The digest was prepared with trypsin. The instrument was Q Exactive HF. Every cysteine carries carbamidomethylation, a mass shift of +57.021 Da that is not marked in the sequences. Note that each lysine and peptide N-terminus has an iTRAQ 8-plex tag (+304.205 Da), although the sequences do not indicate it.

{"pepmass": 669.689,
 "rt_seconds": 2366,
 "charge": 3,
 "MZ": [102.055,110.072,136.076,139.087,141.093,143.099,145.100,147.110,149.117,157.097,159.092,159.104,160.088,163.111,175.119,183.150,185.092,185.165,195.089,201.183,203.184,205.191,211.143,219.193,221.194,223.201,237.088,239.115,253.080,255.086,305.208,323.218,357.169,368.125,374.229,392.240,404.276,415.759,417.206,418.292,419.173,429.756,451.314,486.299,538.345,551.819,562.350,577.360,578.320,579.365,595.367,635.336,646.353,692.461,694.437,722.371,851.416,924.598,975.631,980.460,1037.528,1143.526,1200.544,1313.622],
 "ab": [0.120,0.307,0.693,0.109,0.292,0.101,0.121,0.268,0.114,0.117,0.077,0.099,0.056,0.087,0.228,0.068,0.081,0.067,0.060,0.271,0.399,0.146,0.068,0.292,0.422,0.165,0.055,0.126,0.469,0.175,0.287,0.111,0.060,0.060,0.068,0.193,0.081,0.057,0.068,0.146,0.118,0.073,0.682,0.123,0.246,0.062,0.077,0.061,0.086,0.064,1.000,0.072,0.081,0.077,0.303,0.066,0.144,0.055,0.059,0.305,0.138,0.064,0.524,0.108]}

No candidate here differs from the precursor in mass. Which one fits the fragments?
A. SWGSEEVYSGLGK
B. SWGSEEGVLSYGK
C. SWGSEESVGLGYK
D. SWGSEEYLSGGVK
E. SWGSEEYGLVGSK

Choose E, SWGSEEYGLVGSK. Matched ions (b and y): 7 for A, 7 for B, 7 for C, 8 for D and 13 for E.

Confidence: secure, 99%
Assignments: 102.055: imm(E); 136.076: imm(Y); 157.097: internal VG; 159.092: imm(W); 305.208: cleaved tag; 392.240: b1; 451.314: y1; 538.345: y2; 577.360: y3-H2O; 578.320: b2; 595.367: y3; 635.336: b3; 694.437: y4; 722.371: b4; 851.416: b5; 980.460: b6; 1143.526: b7; 1200.544: b8; 1313.622: b9